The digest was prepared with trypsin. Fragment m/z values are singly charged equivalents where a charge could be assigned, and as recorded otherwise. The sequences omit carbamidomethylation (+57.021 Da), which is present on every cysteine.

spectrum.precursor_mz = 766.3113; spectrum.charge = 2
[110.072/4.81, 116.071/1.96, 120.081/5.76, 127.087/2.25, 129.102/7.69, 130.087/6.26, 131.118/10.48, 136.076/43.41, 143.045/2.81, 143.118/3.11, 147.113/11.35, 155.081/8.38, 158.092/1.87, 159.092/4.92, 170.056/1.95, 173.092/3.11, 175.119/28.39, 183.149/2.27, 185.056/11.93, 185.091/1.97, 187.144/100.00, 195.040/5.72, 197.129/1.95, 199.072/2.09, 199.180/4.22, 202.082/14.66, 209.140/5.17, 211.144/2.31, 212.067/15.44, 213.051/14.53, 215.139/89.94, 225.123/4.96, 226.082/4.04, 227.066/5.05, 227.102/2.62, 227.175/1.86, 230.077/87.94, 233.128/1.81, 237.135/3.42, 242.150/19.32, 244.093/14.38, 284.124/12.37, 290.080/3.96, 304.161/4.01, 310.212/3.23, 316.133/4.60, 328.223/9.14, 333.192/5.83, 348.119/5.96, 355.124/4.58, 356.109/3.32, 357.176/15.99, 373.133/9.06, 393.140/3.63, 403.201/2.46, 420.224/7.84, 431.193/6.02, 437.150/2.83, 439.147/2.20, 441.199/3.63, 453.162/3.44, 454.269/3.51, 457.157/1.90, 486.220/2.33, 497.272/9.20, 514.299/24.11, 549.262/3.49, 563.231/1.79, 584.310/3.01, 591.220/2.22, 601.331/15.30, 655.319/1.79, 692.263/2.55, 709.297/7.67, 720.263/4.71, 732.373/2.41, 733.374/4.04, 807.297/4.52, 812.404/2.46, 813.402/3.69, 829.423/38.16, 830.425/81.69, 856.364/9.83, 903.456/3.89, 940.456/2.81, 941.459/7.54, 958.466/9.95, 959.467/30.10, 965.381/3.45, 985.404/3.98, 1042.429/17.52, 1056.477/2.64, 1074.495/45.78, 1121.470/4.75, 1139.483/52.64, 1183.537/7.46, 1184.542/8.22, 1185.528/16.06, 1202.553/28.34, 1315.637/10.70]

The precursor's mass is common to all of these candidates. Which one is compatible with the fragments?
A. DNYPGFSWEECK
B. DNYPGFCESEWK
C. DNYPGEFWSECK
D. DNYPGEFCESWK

Answer: D
Ion types: b and y; matched: 6 for A, 8 for B, 8 for C and 11 for D.

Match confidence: high
Assignments:
m/z 147.113: y1+
m/z 333.192: y2+
m/z 420.224: y3+
m/z 549.262: y4+
m/z 709.297: y5+
m/z 856.364: y6+
m/z 985.404: y7+
m/z 1042.429: y8+
m/z 1139.483: y9+
m/z 230.077: b2+
m/z 393.140: b3+
m/z 129.102: y1-H2O+
m/z 130.087: y1-NH3+
m/z 403.201: y3-NH3+
m/z 1121.470: y9-H2O+
m/z 212.067: b2-H2O+
m/z 213.051: b2-NH3+
m/z 202.082: a2+
m/z 284.124: internal-PGE
m/z 431.193: internal-PGEF
m/z 437.150: internal-EFC
m/z 591.220: internal-PGEFC
m/z 720.263: internal-PGEFCE
m/z 120.081: immonium F
m/z 136.076: immonium Y
m/z 159.092: immonium W